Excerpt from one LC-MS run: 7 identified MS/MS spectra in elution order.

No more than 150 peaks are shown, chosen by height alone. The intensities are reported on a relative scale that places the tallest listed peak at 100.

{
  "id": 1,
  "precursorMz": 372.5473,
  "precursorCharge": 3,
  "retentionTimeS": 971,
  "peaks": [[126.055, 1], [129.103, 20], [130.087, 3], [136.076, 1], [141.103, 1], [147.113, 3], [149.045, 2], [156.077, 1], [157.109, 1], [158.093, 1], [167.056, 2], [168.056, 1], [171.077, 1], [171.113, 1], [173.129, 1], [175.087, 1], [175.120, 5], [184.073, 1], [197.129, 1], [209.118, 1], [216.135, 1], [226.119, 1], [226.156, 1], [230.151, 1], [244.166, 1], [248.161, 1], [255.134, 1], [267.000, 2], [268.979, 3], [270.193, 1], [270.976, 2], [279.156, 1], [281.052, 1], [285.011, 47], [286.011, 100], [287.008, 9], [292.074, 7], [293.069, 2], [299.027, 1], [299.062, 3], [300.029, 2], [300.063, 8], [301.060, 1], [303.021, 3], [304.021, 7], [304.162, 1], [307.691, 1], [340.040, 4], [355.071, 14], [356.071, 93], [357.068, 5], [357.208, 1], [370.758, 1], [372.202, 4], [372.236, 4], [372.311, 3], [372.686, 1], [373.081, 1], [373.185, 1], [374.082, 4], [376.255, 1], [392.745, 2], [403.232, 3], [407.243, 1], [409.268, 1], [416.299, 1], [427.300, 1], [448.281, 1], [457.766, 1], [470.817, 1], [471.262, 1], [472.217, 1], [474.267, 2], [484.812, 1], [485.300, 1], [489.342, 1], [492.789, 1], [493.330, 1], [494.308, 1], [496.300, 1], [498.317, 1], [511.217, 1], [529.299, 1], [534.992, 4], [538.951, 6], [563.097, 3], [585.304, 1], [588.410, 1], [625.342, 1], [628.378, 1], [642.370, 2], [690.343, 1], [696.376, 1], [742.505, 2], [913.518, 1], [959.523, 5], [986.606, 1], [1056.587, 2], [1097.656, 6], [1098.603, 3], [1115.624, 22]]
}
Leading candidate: RLRSEAVER
Estimated probability: 90%
Modifications: none
Theoretical neutral mass: 1114.6207 Da
Matched intensity: 6%
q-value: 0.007
Matched peaks: {"959.523": "y(8)", "175.120": "y(1)", "403.232": "y(3)", "474.267": "y(4)", "642.370": "b(5)", "304.162": "y(2)", "496.300": "b(4)-NH3", "248.161": "b(4)-H2O^2", "357.208": "b(6)^2", "696.376": "b(6)-NH3", "690.343": "y(6)", "585.304": "y(5)-H2O", "158.093": "y(1)-NH3", "625.342": "b(5)-NH3", "157.109": "y(1)-H2O", "270.193": "b(2)", "471.262": "b(8)^2", "409.268": "b(3)-NH3"}

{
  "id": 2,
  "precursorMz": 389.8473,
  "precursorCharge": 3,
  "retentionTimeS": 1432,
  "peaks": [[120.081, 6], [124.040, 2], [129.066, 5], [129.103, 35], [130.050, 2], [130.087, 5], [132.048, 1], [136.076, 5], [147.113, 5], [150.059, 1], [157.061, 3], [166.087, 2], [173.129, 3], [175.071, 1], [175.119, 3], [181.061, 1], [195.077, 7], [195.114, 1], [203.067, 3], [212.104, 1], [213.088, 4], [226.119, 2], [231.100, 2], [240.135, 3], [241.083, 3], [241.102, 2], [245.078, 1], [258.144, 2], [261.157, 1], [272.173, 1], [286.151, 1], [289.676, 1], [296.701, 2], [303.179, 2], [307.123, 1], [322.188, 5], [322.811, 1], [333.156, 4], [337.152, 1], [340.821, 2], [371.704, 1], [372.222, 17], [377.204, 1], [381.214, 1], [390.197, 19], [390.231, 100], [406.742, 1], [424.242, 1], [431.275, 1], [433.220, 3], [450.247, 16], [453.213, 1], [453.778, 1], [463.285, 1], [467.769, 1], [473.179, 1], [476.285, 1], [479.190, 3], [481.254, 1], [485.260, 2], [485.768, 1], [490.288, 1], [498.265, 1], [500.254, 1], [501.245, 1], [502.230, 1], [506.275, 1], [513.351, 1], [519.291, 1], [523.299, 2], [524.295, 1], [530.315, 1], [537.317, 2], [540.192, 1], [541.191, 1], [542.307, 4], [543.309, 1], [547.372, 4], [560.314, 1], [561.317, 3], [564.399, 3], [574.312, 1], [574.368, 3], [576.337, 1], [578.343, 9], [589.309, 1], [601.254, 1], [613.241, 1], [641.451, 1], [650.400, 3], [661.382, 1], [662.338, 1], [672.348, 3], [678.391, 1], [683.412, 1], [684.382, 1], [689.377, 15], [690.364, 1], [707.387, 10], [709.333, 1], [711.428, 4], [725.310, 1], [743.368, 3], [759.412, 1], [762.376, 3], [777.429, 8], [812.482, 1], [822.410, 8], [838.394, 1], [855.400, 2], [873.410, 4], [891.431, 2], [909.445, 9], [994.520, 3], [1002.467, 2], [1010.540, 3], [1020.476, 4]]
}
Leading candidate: EESDEKQRF
Estimated probability: 99%
Modifications: none
Theoretical neutral mass: 1166.5204 Da
Matched intensity: 23%
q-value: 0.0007
Matched peaks: {"450.247": "y(3)", "689.377": "y(5)-H2O", "707.387": "y(5)", "909.445": "y(7)", "578.343": "y(4)", "822.410": "y(6)", "120.081": "imm. F", "322.188": "y(2)", "542.307": "int. EKQR", "1020.476": "y(8)-H2O", "241.083": "b(2)-H2O", "433.220": "y(3)-NH3", "561.317": "y(4)-NH3", "891.431": "y(7)-H2O", "166.087": "y(1)", "231.100": "a(2)", "289.676": "y(4)^2", "690.364": "y(5)-NH3", "543.309": "int. EKQR+i"}

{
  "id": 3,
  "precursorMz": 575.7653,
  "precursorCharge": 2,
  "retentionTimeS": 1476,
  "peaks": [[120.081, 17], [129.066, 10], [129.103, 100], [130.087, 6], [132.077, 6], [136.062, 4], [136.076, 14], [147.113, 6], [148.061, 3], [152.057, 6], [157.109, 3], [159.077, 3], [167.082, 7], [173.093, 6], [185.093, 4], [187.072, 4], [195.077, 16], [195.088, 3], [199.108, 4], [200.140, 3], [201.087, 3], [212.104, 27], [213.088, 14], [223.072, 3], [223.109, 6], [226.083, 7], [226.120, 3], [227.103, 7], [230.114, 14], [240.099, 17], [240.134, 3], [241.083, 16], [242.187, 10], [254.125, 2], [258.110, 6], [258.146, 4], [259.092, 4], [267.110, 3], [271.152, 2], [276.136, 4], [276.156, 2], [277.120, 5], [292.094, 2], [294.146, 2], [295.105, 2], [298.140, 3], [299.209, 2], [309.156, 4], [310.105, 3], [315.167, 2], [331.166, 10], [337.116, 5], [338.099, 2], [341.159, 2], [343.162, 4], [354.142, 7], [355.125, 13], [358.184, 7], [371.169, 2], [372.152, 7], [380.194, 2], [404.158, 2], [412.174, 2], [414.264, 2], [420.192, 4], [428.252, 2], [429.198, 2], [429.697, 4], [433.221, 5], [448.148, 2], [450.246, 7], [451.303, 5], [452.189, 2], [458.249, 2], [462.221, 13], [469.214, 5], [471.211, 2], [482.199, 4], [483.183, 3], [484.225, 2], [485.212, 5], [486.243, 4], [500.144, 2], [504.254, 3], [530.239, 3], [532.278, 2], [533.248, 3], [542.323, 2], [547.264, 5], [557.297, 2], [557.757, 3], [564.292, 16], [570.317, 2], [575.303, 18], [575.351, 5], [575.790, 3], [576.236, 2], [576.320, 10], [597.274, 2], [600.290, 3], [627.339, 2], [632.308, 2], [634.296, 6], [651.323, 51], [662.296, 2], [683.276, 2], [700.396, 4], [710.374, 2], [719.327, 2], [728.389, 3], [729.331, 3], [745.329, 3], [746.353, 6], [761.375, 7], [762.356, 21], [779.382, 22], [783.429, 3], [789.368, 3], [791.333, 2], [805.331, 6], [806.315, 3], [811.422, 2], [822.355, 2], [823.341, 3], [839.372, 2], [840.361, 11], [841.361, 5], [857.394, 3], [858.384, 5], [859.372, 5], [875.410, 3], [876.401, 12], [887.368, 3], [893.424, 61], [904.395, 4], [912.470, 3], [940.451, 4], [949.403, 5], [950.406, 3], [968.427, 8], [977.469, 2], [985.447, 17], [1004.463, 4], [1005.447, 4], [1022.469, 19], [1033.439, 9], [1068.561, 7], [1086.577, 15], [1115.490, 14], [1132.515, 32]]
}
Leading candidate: QENQSNRQF
Estimated probability: 99%
Modifications: none
Theoretical neutral mass: 1149.5163 Da
Matched intensity: 41%
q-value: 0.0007
Matched peaks: {"893.424": "y(7)", "651.323": "y(5)", "779.382": "y(6)", "762.356": "y(6)-NH3", "1022.469": "y(8)", "240.099": "b(2)-H2O", "120.081": "imm. F", "985.447": "b(8)", "564.292": "y(4)", "241.083": "b(2)-NH3", "230.114": "a(2)", "355.125": "b(3)-NH3", "876.401": "y(7)-NH3", "840.361": "b(7)-NH3", "968.427": "b(8)-NH3", "354.142": "b(3)-H2O", "761.375": "y(6)-H2O", "358.184": "int. SNR", "372.152": "b(3)", "450.246": "y(3)", "258.110": "b(2)", "634.296": "y(5)-NH3", "433.221": "y(3)-NH3", "547.264": "y(4)-NH3", "841.361": "b(7)-NH3+i", "277.120": "y(2)-NH3", "1005.447": "y(8)-NH3", "1004.463": "y(8)-H2O", "276.136": "y(2)-H2O", "420.192": "b(7)-H2O^2", "486.243": "int. QSNR", "482.199": "b(4)-H2O", "483.183": "b(4)-NH3", "875.410": "y(7)-H2O", "857.394": "b(7)", "484.225": "b(8)-H2O^2", "683.276": "b(6)-H2O", "294.146": "y(2)", "271.152": "int. NR", "429.198": "b(7)^2", "839.372": "b(7)-H2O"}

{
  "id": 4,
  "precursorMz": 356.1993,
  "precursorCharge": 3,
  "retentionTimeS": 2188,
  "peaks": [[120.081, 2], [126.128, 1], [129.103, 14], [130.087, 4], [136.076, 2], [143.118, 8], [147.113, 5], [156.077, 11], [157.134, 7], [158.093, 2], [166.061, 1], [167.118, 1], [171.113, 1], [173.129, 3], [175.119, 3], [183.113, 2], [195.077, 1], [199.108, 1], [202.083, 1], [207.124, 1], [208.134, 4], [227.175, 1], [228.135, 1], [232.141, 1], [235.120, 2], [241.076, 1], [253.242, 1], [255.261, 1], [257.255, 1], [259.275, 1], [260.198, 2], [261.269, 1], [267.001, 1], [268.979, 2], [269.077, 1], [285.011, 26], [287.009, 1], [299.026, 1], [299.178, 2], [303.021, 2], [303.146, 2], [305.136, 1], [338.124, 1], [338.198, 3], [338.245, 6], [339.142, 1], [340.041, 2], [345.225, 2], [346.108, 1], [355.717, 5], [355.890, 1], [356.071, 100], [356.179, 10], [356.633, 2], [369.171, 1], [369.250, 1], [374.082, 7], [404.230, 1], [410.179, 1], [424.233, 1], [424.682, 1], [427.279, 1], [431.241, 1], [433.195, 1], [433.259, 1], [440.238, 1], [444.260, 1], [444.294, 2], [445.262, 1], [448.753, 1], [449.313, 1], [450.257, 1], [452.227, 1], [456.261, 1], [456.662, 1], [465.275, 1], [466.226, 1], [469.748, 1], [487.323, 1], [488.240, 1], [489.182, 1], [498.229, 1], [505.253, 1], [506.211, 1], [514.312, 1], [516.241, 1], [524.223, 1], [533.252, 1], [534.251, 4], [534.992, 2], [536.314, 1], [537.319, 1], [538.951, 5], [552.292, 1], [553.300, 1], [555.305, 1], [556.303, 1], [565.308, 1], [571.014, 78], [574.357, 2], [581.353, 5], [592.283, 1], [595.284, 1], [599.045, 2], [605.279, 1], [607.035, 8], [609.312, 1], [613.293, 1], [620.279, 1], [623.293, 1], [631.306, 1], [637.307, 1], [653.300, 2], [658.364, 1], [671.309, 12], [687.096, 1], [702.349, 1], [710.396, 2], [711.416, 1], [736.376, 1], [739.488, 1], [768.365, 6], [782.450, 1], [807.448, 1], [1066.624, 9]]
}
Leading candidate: KMPEHVLGR
Estimated probability: 90%
Modifications: none
Theoretical neutral mass: 1065.5753 Da
Matched intensity: 5%
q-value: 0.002
Matched peaks: {"581.353": "y(5)", "175.119": "y(1)", "303.146": "b(5)-H2O^2", "444.294": "y(4)", "345.225": "y(3)", "158.093": "y(1)-NH3", "710.396": "y(6)", "404.230": "y(7)^2", "232.141": "y(2)", "623.293": "b(5)", "807.448": "y(7)", "469.748": "y(8)^2"}

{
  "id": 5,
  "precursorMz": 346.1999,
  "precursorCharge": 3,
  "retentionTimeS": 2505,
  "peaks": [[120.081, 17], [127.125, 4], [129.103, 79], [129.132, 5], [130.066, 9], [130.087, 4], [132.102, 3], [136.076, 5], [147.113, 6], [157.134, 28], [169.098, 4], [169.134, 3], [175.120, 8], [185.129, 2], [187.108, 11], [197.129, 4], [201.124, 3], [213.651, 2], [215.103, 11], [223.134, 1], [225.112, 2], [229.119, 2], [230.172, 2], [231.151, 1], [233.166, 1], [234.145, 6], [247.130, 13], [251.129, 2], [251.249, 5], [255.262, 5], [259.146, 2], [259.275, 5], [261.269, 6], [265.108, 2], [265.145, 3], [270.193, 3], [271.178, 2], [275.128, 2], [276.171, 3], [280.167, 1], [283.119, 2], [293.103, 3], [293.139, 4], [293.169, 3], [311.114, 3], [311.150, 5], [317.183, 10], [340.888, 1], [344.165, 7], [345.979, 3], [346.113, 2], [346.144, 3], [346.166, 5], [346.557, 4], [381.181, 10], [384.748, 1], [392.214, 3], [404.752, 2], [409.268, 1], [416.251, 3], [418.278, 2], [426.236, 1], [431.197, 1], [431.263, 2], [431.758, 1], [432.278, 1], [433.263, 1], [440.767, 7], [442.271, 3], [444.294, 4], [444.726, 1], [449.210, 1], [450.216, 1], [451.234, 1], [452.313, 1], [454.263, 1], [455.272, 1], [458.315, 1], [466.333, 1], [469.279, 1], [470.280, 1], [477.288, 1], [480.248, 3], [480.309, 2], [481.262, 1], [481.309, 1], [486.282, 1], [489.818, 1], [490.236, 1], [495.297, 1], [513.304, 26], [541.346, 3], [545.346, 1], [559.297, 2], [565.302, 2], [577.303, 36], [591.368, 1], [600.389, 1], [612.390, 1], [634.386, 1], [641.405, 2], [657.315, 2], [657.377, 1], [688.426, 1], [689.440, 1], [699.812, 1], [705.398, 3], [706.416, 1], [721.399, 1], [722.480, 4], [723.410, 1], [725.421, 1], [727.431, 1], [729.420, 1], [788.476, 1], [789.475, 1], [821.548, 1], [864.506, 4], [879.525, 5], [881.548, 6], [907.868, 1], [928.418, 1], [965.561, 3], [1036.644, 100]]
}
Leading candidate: AIFKPVM[Oxidation]SK
Estimated probability: 99%
Modifications: oxidation on M7
Theoretical neutral mass: 1035.5787 Da
Matched intensity: 40%
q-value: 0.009
Matched peaks: {"129.103": "y(1)-H2O", "577.303": "y(5)", "157.134": "a(2)", "513.304": "y(5)-CH4SO", "120.081": "imm. F", "317.183": "y(3)-CH4SO", "381.181": "y(3)", "344.165": "int. PVM[Oxidation]", "234.145": "y(2)", "147.113": "y(1)", "130.087": "y(1)-NH3", "480.248": "y(4)", "416.251": "y(4)-CH4SO", "705.398": "y(6)", "185.129": "b(2)", "559.297": "y(5)-H2O", "431.197": "int. PVM[Oxidation]S"}

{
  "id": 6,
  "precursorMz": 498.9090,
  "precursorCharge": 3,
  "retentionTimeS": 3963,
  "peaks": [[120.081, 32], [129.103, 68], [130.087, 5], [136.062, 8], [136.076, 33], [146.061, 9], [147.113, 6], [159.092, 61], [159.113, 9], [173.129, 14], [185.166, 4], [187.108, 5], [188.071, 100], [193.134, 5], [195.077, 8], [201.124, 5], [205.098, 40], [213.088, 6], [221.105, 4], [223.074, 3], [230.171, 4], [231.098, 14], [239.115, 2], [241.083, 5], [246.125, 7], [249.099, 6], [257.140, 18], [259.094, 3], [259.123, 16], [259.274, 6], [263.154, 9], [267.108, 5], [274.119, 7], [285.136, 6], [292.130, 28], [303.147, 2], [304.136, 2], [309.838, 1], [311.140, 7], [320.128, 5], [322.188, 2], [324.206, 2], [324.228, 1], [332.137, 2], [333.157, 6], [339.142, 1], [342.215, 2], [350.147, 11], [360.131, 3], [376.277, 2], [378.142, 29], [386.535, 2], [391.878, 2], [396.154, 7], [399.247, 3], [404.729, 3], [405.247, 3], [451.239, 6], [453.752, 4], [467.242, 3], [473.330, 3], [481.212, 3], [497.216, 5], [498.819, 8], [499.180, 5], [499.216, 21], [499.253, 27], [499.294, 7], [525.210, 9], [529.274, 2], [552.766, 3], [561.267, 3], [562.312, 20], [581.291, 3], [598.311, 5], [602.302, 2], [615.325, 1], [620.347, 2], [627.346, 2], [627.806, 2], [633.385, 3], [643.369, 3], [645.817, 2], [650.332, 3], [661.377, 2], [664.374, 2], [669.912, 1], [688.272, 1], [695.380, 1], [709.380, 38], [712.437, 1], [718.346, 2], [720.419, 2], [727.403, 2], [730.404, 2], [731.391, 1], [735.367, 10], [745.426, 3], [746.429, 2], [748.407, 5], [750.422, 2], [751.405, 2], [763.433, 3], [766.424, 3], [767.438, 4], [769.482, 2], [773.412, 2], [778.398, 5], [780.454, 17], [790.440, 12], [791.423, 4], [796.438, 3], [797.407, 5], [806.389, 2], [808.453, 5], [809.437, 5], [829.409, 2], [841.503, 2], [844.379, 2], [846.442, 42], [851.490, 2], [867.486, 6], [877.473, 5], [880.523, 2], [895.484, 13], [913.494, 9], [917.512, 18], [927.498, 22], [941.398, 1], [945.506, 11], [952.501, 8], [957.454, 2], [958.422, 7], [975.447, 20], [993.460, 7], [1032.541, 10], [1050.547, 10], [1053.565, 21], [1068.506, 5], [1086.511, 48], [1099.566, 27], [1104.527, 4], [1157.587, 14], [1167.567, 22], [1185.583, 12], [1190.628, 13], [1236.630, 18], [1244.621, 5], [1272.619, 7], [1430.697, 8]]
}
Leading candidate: EEHFYRGGKVSW
Estimated probability: 99%
Modifications: none
Theoretical neutral mass: 1493.7052 Da
Matched intensity: 30%
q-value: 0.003
Matched peaks: {"159.092": "imm. W", "1086.511": "b(9)-H2O", "205.098": "y(1)", "136.076": "imm. Y", "120.081": "imm. F", "378.142": "b(3)-H2O", "292.130": "y(2)", "1099.566": "y(9)", "1236.630": "y(10)", "231.098": "a(2)", "1185.583": "b(10)-H2O", "525.210": "b(4)-H2O", "952.501": "y(8)", "958.422": "b(8)-H2O", "396.154": "b(3)", "1272.619": "b(11)-H2O", "274.119": "y(2)-H2O", "241.083": "b(2)-H2O", "1104.527": "b(9)", "552.766": "b(9)^2", "399.247": "int. RGGK", "259.094": "b(2)", "467.242": "int. FYR", "645.817": "b(11)^2", "602.302": "b(10)^2", "342.215": "int. GGKV", "844.379": "b(6)-H2O", "688.272": "b(5)-H2O", "615.325": "y(6)-H2O"}

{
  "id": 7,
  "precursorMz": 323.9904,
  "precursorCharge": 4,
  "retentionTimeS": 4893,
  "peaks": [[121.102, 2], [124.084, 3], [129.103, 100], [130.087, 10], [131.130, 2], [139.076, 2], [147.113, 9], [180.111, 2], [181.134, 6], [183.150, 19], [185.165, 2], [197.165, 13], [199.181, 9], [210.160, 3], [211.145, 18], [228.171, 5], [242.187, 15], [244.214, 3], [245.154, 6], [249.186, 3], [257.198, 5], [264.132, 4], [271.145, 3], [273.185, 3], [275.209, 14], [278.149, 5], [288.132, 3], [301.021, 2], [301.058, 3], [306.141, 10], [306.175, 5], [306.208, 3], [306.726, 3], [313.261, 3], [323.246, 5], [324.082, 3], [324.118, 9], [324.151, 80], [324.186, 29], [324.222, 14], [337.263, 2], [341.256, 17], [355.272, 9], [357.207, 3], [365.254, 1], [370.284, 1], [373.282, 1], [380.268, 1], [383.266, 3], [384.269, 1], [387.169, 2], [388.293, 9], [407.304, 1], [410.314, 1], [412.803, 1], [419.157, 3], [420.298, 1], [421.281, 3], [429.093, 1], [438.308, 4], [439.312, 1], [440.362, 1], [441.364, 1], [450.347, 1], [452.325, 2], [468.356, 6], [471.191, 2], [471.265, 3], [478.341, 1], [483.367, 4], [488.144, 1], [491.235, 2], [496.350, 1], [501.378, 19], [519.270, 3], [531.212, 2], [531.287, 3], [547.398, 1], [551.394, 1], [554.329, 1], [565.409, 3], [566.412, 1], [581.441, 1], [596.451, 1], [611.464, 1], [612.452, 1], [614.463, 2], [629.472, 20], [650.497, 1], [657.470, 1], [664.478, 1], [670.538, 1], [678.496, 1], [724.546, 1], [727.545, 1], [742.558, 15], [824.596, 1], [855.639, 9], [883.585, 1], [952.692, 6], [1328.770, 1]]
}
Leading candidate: KVLPLLKIIKK
Estimated probability: 99%
Modifications: none
Theoretical neutral mass: 1291.9319 Da
Matched intensity: 49%
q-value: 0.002
Matched peaks: {"129.103": "y(1)-H2O", "629.472": "y(5)", "501.378": "y(4)", "211.145": "b(2)-NH3", "341.256": "b(3)", "742.558": "y(6)", "275.209": "y(2)", "130.087": "y(1)-NH3", "147.113": "y(1)", "355.272": "int. LLK", "388.293": "y(3)", "855.639": "y(7)", "952.692": "y(8)", "468.356": "int. LLKI", "228.171": "b(2)", "257.198": "y(2)-H2O", "438.308": "b(4)", "483.367": "y(4)-H2O", "421.281": "b(4)-NH3", "565.409": "b(10)-NH3^2", "313.261": "a(3)", "210.160": "b(2)-H2O", "306.726": "y(5)-NH3^2", "452.325": "int. PLLK", "420.298": "b(4)-H2O", "678.496": "int. PLLKII", "370.284": "y(3)-H2O", "410.314": "a(4)", "664.478": "b(6)", "612.452": "y(5)-NH3", "551.394": "b(5)", "439.312": "b(4)+i"}

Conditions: Sample: Homo sapiens. Sample details: material: lung tumor tissue; clinical group: non-small cell lung carcinoma; extract: MHC class I immunoprecipitation (W6/32), eluted peptides. The experiment did not involve protease digestion of the sample. The experiment used orbitrap as its mass spectrometer.